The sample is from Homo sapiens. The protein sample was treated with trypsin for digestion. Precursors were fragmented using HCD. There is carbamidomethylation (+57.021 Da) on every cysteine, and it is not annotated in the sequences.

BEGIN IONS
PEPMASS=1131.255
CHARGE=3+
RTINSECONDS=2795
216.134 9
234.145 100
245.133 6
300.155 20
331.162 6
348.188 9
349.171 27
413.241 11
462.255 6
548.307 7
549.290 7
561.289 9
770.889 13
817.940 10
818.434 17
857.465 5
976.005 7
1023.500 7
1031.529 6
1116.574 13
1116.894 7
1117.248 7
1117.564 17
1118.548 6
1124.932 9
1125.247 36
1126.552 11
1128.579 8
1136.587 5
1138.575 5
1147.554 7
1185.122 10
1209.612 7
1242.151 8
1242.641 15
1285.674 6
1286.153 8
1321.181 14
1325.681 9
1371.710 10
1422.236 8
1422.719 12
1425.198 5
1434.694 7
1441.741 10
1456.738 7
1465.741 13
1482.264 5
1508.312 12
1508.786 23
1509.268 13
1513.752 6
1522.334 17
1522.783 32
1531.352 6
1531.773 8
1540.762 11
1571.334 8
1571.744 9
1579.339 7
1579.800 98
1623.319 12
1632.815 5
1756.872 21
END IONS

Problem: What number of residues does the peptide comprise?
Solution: 31 amino acid residues.

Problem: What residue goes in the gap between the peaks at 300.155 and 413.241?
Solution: The residue mass of leucine or isoleucine (L/I) is 113.084, which matches the gap of 113.086.

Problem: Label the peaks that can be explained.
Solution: y2 +SK 234.145, y3 +N[Deamidated] 349.171, y4 +L 462.255, y5 +S 549.290, y10 1023.500, y11 +L 1136.587, y15 2+ 818.434, y18 2+ +LSD 976.005, y21 2+ +PVE 1138.575, y24 2+ +MSR 1325.681, b3 +GIE 300.155, b4 +I 413.241, b10 1116.574, b13 +PVE 1441.741, b16 +LSD 1756.872, b20 2+ 1128.579, b21 2+ +L 1185.122, b22 2+ +N 1242.151, b23 2+ +S 1285.674, b24 2+ +A 1321.181, b25 2+ +T 1371.710, b26 2+ +T 1422.236, b27 2+ +S 1465.741, b29 2+ +LN[Deamidated] 1579.800, b30 2+ +S 1623.319, y2-H2O 216.134, y3-H2O 331.162, y19-H2O 2+ 1031.529, y26-NH3 2+ 1425.198, b27-H2O 2+ 1456.738, b28-NH3 2+ 1513.752, prec-H2O 3+ 1125.247

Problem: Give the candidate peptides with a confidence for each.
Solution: GIEILTDMSRPVELSDRETLLNSATTSLN[Deamidated]SK [0.99]

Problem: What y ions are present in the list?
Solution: y2, y3, y4, y5, y10, y11, y15, y18, y21 and y24.

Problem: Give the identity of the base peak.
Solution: Identity of m/z 234.145: y2 - the last 2 residues (SK), charge 1+.